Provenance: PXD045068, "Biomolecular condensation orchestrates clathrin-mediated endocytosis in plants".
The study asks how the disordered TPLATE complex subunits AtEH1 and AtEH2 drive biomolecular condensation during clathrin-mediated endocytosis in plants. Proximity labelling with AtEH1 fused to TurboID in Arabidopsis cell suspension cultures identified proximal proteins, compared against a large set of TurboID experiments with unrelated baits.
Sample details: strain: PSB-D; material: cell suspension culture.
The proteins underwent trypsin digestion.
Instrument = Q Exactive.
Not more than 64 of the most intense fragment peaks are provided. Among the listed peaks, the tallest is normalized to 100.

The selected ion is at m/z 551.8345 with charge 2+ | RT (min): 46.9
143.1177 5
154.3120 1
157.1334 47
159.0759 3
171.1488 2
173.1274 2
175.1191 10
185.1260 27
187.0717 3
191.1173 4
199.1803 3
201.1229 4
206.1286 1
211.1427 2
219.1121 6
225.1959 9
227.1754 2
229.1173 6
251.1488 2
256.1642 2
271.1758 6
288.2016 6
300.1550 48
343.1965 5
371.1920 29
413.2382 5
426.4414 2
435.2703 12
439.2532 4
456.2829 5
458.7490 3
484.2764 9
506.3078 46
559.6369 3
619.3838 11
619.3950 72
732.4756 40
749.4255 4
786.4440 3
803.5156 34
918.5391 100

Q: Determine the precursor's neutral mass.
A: Neutral mass = 2 × (m/z − 1.00728) = 1101.654 Da.

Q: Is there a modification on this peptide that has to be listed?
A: The answer is no.

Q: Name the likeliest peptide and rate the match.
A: ALDALIAFLR
Assignment confidence: very strong
Alternative assignments: nothing close

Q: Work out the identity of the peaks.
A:
175.1191	y1+
288.2016	y2+
435.2703	y3+
506.3078	y4+
619.3950	y5+
732.4756	y6+
803.5156	y7+
918.5391	y8+
185.1260	b2+
300.1550	b3+
371.1920	b4+
484.2764	b5+
271.1758	y2-NH3+
157.1334	a2+
343.1965	a4+
456.2829	a5+
159.0759	internal-DA-CO
187.0717	internal-DA
191.1173	internal-AF-CO
199.1803	internal-LI-CO
201.1229	internal-LD-CO
219.1121	internal-AF
227.1754	internal-LI
229.1173	internal-LD
413.2382	internal-LDAL

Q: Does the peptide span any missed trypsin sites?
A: It has none.

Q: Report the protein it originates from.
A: Protein MOR1 (MOR1, Q94FN2), residues 73 to 82; number of other genes with the same peptide: 2.

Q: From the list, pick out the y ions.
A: y1, y2, y3, y4, y5, y6, y7 and y8.

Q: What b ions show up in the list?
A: b2, b3, b4 and b5.